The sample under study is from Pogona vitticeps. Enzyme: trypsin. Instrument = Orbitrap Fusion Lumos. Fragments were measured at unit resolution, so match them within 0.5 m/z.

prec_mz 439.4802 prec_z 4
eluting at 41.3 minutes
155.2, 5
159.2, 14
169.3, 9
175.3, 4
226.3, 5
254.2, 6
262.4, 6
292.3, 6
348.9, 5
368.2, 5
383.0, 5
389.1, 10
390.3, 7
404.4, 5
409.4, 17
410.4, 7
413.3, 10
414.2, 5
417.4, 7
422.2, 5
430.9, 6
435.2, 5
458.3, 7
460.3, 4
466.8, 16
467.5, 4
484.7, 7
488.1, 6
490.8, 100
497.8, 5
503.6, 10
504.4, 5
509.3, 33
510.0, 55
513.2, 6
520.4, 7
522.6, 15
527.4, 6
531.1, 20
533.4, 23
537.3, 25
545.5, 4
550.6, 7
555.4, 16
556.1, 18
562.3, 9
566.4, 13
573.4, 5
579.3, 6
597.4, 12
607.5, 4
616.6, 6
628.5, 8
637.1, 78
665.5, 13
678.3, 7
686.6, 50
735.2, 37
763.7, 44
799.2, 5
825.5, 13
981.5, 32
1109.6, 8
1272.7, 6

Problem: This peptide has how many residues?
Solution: 16 amino acid residues.

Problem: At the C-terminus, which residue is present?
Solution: Arginine, symbol R.

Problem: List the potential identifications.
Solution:
  ASAGPVYKGVC[Carbamidomethyl]KQFSR | 99%

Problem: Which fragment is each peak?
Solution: {"159.2": "b2", "175.3": "y1", "262.4": "y2", "409.4": "y3", "413.3": "y6^2", "503.6": "y13-H2O^3 or y13-NH3^3", "509.3": "y13^3", "533.4": "y14^3", "537.3": "y4", "555.4": "y9^2", "562.3": "y15^3", "637.1": "y10^2", "665.5": "y5", "686.6": "y11^2", "735.2": "y12^2", "763.7": "y13^2", "799.2": "y14^2", "825.5": "y6", "981.5": "y8", "1109.6": "y9", "1272.7": "y10"}